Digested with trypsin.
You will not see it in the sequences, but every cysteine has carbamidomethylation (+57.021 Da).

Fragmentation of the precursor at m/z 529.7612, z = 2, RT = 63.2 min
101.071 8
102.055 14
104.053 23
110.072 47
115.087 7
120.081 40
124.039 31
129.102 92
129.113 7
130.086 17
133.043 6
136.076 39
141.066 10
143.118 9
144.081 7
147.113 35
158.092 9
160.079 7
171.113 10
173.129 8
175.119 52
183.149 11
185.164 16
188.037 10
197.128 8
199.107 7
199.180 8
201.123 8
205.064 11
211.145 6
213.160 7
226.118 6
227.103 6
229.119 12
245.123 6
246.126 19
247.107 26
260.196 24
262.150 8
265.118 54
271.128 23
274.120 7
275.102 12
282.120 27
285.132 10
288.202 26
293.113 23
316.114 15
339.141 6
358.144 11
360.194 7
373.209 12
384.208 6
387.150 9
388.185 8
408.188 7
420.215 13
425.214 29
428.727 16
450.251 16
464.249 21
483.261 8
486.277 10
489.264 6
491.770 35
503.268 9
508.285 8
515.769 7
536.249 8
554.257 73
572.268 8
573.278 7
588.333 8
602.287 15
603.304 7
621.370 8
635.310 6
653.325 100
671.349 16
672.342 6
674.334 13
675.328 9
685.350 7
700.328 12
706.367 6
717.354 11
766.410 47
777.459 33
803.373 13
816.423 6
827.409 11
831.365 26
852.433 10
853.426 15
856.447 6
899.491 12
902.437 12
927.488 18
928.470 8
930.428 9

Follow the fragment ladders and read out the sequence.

Since the precursor at m/z 529.7612 has charge 2+, its neutral mass is 1057.508 Da.

y series, read from the C-terminus, starting from water plus a proton (19.018):
y1 175.119: +156.101 = R
y2 262.150: +87.031 = S
y3 425.214: +163.064 = Y
y4 554.257: +129.043 = E
y5 653.325: +99.068 = V
y6 766.410: +113.085 = L/I
End of the y ladder to MH+: 292.11 = a gap (could be E + Y, in either order)

These singly charged ions give only part of the sequence: [292.11]LVEYSR. I and L are not distinguished.

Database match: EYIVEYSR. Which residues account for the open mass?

EY weighs 292.106, for the gap of 292.11.
Total: 1057.508 Da calculated, 1057.508 Da from the precursor.

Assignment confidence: 99%
Peak assignments: a1 at 102.055, R immonium at 129.113, Y immonium at 136.076, y1-17 at 158.092, y1 at 175.119, y2-17 at 245.123, y2 at 262.150, a2 at 265.118, b2-18 at 275.102, b2 at 293.113, b3-18 at 388.185, y3-17 at 408.188, y3 at 425.214, y4-18 at 536.249, y4 at 554.257, y5-18 at 635.310, y5 at 653.325, y6 at 766.410